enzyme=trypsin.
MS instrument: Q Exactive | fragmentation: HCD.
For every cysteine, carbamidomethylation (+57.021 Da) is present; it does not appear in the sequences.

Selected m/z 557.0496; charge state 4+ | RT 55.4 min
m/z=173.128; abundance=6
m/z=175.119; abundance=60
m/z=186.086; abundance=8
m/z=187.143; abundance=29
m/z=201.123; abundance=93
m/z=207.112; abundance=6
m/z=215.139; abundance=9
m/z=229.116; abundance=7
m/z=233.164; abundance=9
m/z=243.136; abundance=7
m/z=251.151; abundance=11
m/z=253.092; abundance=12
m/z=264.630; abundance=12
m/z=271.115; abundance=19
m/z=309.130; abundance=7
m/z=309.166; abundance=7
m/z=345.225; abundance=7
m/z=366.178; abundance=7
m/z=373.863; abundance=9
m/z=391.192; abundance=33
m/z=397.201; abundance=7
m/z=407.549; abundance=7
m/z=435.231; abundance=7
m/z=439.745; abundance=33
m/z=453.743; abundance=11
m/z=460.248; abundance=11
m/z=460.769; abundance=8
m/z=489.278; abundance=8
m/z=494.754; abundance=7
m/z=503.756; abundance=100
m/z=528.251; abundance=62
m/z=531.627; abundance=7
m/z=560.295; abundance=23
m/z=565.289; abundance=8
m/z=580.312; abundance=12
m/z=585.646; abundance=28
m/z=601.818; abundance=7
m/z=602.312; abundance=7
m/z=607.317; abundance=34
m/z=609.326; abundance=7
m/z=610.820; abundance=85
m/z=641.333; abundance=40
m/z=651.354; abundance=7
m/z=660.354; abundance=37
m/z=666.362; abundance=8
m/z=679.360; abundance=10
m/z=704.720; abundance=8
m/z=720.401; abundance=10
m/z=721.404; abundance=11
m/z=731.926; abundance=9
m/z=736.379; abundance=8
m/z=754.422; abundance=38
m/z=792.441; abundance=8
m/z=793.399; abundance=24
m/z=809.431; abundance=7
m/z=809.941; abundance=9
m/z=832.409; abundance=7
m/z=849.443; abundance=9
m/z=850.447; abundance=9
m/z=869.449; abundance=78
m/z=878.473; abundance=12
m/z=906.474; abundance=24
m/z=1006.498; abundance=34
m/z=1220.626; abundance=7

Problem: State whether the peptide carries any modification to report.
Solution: Yes, the peptide is modified: a diglycine remnant of ubiquitin on K3.

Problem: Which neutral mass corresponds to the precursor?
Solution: 2224.169 Da, from (m/z − 1.00728) × 4.

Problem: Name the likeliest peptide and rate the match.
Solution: DLK[GG]HANIVTLHDLIHTDR
Confidence in the match: confident

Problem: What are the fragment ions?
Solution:
  175.119 y1
  186.086 AN internal
  187.143 TL-28 internal
  201.123 a2
  215.139 TL internal
  229.116 b2
  251.151 LH internal
  253.092 HD internal
  264.630 y4^2
  366.178 LHD internal
  373.863 y9^3
  391.192 y3
  397.201 b6^2
  407.549 y10^3
  435.231 y7^2
  453.743 b7^2
  494.754 y8-18^2
  503.756 y8^2
  528.251 y4
  560.295 y9^2
  585.646 y15^3
  601.818 y10-18^2
  602.312 y10-17^2
  610.820 y10^2
  641.333 y5
  651.354 y11-18^2
  660.354 y11^2
  666.362 y16^3
  679.360 b5
  736.379 b12^2
  754.422 y6
  793.399 b6
  809.431 y14^2
  869.449 y7
  906.474 b7
  1006.498 y8
  1220.626 y10

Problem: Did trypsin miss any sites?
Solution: There are none.

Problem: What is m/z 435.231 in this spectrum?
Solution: The peak at m/z 435.231 is the ion y7^2, which here means the last 7 residues (DLIHTDR), charge 2+.